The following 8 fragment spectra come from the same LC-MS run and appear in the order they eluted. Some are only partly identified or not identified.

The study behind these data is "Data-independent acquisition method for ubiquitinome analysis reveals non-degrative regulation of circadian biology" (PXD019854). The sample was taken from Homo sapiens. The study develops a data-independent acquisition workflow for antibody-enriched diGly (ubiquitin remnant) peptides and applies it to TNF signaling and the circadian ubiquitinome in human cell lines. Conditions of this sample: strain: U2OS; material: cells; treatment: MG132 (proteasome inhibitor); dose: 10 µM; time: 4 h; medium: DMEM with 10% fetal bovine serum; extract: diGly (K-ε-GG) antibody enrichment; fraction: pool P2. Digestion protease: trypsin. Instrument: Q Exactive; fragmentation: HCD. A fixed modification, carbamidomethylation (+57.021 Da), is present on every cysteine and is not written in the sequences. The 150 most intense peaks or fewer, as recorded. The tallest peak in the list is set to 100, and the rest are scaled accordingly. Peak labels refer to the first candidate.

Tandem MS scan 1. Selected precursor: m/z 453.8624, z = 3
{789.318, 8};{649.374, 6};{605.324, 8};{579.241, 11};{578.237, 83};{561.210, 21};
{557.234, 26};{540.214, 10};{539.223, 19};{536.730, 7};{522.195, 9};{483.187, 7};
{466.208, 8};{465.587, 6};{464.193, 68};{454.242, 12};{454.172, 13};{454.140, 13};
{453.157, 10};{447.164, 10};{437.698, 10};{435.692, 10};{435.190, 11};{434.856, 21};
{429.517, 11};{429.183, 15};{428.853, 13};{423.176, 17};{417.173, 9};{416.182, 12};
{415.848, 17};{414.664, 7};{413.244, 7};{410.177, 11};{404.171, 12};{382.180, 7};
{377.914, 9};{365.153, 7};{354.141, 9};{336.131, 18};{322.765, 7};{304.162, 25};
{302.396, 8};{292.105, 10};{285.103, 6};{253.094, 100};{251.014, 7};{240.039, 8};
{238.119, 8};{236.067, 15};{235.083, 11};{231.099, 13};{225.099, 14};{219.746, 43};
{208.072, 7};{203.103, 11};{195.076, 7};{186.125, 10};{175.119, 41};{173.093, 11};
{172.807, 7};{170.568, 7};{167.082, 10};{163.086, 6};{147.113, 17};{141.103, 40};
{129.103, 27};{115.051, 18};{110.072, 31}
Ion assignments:
175.119,y1+ +R
304.162,y2+ +E
464.193,y3+ +C
578.237,y4+ +N
253.094,b2+ +DH
354.141,b3+ +T
483.187,b4+ +E
447.164,y3-NH3+
561.210,y4-NH3+
235.083,b2-H2O+
336.131,b3-H2O+
522.195,b5-H2O+
225.099,a2+
203.103,int(TE-CO)
231.099,int(TE)
110.072,immonium H
579.241,y4+ isotope
Suggested sequence: DHTEGK[GG]NCER
Posterior probability: 99%
Lower-ranked matches: none
Theoretical neutral mass: 1358.5633 Da
Protein: Laminin subunit beta-3 (LAMB3, Q13751)
Measured neutral mass: 1358.565 Da
Residues whose order the peaks leave open: D1-H2, G5-K6

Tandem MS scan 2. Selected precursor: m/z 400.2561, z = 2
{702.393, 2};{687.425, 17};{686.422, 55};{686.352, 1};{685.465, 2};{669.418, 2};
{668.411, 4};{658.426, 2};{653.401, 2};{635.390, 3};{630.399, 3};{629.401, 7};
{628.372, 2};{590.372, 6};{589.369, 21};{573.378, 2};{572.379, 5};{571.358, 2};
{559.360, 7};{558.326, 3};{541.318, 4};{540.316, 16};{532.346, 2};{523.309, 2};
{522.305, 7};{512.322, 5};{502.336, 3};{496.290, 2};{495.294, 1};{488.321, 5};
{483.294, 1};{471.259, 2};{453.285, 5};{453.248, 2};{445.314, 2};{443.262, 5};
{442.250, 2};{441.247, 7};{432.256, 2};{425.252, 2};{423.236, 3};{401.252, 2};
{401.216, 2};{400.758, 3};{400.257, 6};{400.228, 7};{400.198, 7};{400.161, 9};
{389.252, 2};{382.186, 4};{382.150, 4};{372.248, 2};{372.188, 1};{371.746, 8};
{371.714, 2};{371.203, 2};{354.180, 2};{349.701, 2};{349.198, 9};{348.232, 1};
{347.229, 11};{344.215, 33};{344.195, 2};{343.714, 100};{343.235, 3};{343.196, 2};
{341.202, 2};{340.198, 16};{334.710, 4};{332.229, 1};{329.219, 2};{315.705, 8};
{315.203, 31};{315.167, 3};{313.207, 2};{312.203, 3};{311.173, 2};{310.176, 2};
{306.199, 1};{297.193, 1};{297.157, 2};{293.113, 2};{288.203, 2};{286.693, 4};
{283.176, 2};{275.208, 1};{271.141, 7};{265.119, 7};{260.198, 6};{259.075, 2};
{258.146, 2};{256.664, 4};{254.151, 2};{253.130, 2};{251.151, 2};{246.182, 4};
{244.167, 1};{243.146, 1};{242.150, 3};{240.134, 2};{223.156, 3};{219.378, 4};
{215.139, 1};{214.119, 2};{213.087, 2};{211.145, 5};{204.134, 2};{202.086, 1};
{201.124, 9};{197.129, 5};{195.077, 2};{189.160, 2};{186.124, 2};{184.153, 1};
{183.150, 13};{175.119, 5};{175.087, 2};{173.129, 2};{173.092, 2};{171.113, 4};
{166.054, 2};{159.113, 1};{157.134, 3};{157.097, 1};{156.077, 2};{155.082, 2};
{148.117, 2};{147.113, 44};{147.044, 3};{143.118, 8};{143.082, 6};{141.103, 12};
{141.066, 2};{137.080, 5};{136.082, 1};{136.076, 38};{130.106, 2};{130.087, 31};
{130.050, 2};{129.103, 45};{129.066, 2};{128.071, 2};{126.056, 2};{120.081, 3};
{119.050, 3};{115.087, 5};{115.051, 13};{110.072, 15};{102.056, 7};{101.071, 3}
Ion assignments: no ion series assigned
Suggested sequence: unassigned
Measured neutral mass: 798.498 Da

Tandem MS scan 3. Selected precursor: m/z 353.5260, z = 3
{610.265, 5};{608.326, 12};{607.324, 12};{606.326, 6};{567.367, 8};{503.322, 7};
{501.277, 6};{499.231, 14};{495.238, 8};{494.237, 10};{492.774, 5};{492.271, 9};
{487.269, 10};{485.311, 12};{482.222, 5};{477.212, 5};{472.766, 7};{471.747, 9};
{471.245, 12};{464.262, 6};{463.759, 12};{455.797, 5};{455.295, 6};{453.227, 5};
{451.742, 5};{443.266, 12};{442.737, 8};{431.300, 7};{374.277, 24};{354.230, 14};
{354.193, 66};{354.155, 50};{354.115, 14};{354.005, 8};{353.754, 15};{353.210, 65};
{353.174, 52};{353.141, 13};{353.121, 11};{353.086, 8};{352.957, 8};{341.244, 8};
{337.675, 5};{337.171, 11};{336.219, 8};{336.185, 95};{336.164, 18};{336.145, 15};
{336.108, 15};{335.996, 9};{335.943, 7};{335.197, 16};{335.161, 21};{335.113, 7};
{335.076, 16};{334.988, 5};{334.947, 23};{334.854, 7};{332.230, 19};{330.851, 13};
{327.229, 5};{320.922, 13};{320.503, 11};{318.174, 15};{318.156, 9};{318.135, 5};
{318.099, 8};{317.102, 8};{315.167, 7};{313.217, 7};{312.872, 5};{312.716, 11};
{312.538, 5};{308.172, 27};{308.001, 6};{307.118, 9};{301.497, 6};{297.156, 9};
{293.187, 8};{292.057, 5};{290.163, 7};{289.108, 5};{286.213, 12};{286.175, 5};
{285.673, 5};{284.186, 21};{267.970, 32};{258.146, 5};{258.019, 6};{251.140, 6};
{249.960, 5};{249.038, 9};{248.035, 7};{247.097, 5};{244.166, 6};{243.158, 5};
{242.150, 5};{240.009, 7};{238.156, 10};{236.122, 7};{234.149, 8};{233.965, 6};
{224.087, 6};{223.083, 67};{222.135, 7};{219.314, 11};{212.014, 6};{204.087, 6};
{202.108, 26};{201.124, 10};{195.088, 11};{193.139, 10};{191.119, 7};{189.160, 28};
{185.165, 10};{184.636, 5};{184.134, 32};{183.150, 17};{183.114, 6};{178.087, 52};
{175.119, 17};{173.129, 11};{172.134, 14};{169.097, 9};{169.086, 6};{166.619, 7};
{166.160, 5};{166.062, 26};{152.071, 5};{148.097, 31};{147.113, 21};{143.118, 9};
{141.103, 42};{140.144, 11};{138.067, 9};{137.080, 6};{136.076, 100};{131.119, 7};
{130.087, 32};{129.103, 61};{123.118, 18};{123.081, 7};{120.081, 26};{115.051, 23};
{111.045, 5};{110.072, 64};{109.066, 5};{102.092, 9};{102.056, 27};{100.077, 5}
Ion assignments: no ion series assigned
Suggested sequence: unknown
Measured neutral mass: 1057.556 Da

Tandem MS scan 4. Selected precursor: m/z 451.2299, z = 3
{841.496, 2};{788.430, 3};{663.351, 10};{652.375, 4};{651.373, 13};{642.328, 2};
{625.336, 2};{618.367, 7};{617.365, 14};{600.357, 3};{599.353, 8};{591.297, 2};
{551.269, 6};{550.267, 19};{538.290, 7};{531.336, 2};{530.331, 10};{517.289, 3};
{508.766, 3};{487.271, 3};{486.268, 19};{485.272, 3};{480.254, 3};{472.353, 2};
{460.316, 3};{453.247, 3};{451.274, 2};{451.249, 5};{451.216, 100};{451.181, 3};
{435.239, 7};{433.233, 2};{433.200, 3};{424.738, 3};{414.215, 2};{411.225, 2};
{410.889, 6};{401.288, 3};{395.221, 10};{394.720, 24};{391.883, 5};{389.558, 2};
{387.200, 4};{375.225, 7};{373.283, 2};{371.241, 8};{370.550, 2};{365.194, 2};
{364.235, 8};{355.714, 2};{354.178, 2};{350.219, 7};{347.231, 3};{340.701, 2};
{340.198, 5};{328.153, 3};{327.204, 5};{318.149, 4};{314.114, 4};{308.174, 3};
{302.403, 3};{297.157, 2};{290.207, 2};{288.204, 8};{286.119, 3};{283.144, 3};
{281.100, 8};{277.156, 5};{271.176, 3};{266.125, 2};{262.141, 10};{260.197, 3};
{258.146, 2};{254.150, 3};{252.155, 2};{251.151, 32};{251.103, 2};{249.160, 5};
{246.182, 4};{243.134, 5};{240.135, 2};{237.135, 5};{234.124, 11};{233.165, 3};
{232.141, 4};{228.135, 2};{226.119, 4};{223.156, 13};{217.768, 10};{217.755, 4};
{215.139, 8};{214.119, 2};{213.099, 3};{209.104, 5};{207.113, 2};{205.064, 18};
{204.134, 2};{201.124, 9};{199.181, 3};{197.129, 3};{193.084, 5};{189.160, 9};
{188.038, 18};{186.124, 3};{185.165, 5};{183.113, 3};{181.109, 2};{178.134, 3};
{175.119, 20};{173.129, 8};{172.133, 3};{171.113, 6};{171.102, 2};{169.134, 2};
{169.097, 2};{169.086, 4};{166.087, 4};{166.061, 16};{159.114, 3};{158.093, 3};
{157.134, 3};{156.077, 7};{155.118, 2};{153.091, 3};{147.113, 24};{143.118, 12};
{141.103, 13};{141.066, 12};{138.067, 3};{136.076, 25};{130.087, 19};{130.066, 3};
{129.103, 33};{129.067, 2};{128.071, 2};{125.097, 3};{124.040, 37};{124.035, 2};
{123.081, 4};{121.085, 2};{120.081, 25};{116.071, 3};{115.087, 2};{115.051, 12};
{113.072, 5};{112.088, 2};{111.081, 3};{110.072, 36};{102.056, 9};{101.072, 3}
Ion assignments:
175.119,y1+ +R
288.204,y2+ +I
435.239,y3+ +M[Oxidation]
550.267,y4+ +D
663.351,y5+ +I
453.247,y6++ +K[GG]
205.064,b2+ +GM[Oxidation]
318.149,b3+ +L
158.093,y1-NH3+
271.176,y2-NH3+
371.241,y3-CH4SO+
486.268,y4-CH4SO+
599.353,y5-CH4SO+
841.496,y6-CH4SO+
508.766,y7-H2O++
141.066,b2-CH4SO+
254.150,b3-CH4SO+
625.336,b5-CH4SO+
102.056,immonium E
112.088,immonium R-NH3
487.271,y4-CH4SO+ isotope
551.269,y4+ isotope
600.357,y5-CH4SO+ isotope
Suggested sequence: GM[Oxidation]LEK[GG]IDM[Oxidation]IR
Posterior probability: 90%
Lower-ranked matches: none
Theoretical neutral mass: 1350.6636 Da
Protein: RNA-binding protein 12 (RBM12, Q9NTZ6)
Measured neutral mass: 1350.668 Da
Residues whose order the peaks leave open: G1-M2

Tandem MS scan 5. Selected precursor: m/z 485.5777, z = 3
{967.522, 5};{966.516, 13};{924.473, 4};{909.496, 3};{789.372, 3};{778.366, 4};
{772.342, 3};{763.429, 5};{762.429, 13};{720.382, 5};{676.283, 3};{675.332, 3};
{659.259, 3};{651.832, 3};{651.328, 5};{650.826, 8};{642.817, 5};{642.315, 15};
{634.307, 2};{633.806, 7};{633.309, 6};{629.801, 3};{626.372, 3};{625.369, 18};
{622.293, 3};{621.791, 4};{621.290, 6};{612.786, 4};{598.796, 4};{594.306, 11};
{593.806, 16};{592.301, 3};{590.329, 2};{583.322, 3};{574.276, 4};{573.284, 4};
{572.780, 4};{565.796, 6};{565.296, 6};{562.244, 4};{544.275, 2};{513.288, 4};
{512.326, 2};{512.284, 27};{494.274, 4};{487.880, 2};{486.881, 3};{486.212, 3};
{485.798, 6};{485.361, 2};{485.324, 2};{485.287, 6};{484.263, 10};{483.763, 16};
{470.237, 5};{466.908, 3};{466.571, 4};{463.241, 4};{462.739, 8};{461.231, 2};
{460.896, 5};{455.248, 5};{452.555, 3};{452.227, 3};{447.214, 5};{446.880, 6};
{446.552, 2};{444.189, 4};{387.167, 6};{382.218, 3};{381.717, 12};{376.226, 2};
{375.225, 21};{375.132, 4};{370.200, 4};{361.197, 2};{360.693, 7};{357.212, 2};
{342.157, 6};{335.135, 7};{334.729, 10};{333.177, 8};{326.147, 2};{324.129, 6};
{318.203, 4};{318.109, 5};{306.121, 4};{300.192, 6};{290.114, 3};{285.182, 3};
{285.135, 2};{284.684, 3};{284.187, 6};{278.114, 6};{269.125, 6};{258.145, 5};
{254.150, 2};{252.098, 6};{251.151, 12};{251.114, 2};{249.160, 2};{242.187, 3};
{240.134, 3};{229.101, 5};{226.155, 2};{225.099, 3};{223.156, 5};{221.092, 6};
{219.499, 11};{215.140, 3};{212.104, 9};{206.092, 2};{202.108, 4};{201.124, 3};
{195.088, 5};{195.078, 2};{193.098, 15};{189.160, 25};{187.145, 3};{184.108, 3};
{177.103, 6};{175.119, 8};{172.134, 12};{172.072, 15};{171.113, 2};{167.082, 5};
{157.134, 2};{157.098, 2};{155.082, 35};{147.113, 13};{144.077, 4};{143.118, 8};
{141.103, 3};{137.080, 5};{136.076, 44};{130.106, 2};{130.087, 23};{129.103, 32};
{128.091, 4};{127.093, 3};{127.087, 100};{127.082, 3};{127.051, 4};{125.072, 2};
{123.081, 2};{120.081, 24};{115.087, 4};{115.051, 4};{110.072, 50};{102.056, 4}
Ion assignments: no ion series assigned
Suggested sequence: not identified
Measured neutral mass: 1453.711 Da

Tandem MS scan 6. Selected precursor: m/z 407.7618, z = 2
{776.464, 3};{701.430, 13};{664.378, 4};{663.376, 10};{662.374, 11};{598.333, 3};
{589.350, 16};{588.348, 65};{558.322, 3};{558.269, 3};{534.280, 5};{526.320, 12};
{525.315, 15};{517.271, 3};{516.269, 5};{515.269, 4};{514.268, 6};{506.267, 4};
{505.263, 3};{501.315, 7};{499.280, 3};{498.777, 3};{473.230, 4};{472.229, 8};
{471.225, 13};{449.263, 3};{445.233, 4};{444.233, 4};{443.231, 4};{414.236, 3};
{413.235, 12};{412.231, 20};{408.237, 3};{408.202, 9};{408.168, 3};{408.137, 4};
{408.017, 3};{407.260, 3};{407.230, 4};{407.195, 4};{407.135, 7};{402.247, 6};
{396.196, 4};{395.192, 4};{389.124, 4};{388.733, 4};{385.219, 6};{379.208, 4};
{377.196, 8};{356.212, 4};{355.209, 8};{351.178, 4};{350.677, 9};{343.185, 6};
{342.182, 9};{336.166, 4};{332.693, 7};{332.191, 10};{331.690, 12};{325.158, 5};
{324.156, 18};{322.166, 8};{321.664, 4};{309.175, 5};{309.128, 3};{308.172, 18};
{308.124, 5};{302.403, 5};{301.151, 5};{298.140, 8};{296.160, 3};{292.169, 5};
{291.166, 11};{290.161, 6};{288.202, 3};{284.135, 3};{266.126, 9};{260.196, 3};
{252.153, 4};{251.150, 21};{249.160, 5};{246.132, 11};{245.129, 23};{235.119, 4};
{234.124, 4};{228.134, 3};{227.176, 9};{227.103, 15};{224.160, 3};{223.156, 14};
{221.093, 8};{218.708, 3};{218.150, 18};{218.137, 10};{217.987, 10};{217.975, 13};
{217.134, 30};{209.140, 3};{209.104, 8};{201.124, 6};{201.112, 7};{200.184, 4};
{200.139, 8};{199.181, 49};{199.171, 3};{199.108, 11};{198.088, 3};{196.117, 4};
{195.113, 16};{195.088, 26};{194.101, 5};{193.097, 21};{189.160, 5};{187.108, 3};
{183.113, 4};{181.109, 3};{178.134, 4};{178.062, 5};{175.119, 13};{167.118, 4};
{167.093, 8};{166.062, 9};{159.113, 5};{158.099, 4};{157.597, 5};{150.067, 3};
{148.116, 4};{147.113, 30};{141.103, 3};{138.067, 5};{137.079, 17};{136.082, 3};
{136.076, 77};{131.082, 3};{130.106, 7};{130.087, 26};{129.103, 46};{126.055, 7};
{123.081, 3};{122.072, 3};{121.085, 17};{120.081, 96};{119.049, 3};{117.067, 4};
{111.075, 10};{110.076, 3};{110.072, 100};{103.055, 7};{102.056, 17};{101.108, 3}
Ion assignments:
175.119,y1+ +R
288.202,y2+ +I
402.247,y3+ +N
501.315,y4+ +V
588.348,y5+ +S
701.430,y6+ +L
227.176,b2+ +LL
385.219,y3-NH3+
199.181,a2+
200.184,a2+ isotope
589.350,y5+ isotope
Suggested sequence: LLSVNIR
Posterior probability: 90%
Lower-ranked matches: none
Theoretical neutral mass: 813.5072 Da
Protein: Bifunctional glutamate/proline--tRNA ligase (EPRS1, P07814)
Measured neutral mass: 813.509 Da
Residues whose order the peaks leave open: none
Probably co-isolated: FPPEASGYLHIGHAK, 4+, precursor 406.71. Ions: y1+ 147.113, y2+ 218.150, b2+ 245.129, b3+ 342.182, y3+ 355.209, y4+ 412.231, b4+ 471.225, y5+ 525.315, y6+ 662.374

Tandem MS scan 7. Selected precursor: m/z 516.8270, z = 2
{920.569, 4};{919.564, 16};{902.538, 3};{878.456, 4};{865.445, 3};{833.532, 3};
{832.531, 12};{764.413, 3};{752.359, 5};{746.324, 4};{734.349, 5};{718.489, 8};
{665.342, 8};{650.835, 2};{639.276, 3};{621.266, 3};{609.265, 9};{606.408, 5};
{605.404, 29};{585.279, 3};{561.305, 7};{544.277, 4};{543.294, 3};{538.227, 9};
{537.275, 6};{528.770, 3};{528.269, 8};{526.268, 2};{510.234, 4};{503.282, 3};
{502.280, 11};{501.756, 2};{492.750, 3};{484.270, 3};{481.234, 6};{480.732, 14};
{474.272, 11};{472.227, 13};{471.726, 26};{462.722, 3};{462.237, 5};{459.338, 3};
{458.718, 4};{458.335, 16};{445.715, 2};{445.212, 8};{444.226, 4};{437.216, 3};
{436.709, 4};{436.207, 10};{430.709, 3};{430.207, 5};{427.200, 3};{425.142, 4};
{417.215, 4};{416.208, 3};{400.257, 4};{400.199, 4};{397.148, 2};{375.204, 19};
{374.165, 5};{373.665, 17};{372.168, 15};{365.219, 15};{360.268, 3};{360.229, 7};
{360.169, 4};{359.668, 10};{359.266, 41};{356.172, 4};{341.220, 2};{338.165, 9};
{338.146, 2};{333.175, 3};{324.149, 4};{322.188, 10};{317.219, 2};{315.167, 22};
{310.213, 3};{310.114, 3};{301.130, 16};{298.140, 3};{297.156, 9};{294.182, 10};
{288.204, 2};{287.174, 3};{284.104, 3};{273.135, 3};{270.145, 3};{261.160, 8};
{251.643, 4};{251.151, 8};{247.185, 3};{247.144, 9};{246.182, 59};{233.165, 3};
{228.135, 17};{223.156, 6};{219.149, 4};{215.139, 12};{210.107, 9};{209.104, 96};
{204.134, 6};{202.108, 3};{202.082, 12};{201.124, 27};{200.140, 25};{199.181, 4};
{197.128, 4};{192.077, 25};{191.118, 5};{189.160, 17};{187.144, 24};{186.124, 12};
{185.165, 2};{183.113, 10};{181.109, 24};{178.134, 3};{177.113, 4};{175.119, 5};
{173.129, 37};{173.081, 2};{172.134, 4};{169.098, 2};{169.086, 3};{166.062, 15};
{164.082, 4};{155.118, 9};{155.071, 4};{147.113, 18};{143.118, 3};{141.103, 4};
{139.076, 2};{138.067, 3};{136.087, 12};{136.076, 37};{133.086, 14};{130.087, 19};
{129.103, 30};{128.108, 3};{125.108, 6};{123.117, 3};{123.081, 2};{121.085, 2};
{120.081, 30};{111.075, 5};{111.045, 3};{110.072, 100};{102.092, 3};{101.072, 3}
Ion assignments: no ion series assigned
Suggested sequence: no peptide assigned
Measured neutral mass: 1031.639 Da

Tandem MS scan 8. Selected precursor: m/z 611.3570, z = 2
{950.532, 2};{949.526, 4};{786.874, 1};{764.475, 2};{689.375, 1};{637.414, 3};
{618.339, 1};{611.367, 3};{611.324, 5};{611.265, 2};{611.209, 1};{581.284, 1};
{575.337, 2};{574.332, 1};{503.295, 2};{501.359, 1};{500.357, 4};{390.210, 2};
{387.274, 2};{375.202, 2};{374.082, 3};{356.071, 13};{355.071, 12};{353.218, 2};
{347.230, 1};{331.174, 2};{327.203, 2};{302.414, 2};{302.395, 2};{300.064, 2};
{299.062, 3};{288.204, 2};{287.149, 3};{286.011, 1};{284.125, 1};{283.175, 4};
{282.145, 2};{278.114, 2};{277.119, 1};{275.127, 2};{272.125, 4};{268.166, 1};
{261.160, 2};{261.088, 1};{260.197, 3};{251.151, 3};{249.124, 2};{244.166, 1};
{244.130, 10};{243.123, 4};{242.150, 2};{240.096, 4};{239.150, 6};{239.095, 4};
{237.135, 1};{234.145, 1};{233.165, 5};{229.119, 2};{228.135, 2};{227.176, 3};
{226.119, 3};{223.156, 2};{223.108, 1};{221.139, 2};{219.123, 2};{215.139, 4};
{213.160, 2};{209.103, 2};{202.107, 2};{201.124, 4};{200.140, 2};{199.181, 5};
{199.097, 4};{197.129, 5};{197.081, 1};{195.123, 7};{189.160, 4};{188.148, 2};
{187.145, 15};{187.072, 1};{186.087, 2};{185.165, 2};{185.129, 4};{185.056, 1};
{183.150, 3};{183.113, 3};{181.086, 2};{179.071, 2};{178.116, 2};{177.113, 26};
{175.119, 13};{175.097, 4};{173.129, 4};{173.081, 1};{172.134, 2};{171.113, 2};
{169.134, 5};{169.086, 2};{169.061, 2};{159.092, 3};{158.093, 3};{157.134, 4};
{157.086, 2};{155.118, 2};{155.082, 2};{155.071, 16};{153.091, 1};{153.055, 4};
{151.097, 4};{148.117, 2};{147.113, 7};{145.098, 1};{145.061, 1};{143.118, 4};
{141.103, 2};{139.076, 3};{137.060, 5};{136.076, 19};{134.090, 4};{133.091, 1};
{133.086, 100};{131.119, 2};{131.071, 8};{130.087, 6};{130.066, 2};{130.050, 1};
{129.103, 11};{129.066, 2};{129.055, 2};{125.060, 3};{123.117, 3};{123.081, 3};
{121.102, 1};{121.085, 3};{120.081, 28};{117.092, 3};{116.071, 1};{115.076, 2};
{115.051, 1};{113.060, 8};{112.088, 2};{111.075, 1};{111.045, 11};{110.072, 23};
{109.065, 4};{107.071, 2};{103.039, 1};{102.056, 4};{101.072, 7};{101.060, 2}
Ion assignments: no ion series assigned
Suggested sequence: no confident match
Measured neutral mass: 1220.699 Da